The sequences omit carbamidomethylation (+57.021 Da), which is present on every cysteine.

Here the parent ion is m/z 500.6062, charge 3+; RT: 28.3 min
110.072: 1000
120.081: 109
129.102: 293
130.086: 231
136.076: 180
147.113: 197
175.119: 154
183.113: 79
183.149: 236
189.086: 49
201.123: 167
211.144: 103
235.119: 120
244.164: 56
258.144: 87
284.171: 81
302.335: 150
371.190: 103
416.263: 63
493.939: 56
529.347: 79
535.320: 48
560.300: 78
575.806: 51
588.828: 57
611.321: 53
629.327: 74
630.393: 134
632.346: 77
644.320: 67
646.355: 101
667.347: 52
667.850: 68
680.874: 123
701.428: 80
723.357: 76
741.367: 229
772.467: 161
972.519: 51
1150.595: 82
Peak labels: 147.113 = y1 +K; 284.171 = y2 +H; 644.320 = y5 +TCV; 741.367 = y6 +P; 371.190 = y6++; 646.355 = b5; 129.102 = y1-H2O; 130.086 = y1-NH3; 723.357 = y6-H2O; 629.327 = b5-NH3; 183.149 = int IP-CO; 211.144 = int IP; 110.072 = imm. H; 120.081 = imm. F
Leading candidate: KFLEQIPTCVHK, 0.90
Modifications: only the fixed ones
Elemental formula: C68H110N18O18S
Error: +0.1 ppm
Matched intensity: 55%
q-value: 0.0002
Stretches of unproven order: K1-Q5, T8-V10

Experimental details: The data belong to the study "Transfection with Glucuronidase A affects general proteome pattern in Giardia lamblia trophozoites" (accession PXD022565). This one is from Giardia duodenalis assemblage B. Experimental condition: strain: WBC6; material: trophozoites; genotype: wild type (untransfected); medium: modified TYI-S-33. The digesting enzyme was trypsin. MS2 spectra: HCD, acquired on Q Exactive HF.